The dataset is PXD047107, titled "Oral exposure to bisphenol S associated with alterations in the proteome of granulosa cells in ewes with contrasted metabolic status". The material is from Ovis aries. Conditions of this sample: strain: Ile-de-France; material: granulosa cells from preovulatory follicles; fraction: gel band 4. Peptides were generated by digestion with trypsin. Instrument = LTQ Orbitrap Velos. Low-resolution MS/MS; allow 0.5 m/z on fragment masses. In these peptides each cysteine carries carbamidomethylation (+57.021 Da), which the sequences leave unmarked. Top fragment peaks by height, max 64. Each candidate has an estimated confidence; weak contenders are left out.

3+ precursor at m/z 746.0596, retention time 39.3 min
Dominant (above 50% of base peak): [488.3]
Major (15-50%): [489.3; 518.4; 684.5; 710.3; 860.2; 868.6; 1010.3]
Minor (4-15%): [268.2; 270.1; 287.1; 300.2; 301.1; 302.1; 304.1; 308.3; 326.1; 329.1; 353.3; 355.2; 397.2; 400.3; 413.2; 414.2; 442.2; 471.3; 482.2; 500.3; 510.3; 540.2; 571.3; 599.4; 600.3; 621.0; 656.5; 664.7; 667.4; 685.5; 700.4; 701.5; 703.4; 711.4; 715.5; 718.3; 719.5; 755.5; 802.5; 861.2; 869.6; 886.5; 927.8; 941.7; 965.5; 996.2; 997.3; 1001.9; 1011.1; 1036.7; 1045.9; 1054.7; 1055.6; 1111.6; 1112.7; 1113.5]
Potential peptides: unknown
Observed mass: 2235.157 Da